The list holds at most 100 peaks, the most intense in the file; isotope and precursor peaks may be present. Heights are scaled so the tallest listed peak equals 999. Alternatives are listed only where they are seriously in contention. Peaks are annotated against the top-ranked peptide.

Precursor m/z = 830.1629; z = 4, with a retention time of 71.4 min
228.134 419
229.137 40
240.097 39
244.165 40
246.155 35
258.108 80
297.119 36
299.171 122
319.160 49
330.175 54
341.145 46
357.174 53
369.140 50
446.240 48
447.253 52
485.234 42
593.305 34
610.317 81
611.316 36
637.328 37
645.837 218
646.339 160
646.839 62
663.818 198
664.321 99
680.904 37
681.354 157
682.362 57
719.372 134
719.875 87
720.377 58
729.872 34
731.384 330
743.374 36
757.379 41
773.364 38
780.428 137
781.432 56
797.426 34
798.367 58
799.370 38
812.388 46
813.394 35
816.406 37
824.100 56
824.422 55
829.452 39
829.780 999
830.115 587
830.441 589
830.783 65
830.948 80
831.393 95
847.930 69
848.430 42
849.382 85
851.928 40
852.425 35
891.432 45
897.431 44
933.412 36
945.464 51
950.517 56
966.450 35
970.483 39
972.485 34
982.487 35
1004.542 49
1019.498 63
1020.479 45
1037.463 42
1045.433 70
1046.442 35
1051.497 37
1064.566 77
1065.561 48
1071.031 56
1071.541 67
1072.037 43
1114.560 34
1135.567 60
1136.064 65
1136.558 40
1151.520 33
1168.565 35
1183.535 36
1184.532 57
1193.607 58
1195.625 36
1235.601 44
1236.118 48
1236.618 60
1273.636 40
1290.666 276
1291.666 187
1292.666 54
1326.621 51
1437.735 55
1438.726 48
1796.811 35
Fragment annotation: y3 = 319.160, y4 = 447.253, y5 = 610.317, y6 = 681.354, y7 = 780.428, y9 = 950.517, y10 = 1064.566, y11 = 1193.607, y12 = 1290.666, y12(2+) = 645.837, y13 = 1437.735, y13(2+) = 719.372, b2 = 228.134, b3 = 357.174, b4 = 485.234, b20(2+) = 1184.532, y12-17 = 1273.636, b6-18 = 637.328, b9-18 = 966.450, b13-18(2+) = 743.374, int QLG = 299.171, int PEN = 341.145, b2+i = 229.137, y5+i = 611.316, y12(2+)+i = 646.339, y12(2+)+2i = 646.839, y6+i = 682.362, y13(2+)+i = 719.875, y13(2+)+2i = 720.377, y7+i = 781.432, y10+i = 1065.561, y12+i = 1291.666, y12+2i = 1292.666
Peptide: VQEQLGN[Deamidated]DVVEKYDYVFPENGLVAYKDGK
Match probability: 0.55
Alternative assignments: VQEQLGNDVVEKYDYVFPENGLVAYKDGK picked at isotope +1, 0.40
The 1 Da shift has two readings: isotope or deamidation.
Organism: Homo sapiens

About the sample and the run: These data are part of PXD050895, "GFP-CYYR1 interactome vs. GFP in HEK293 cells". Biological source: Homo sapiens. Protease used: trypsin. Tandem mass spectra were obtained on Q Exactive HF-X by means of HCD fragmentation.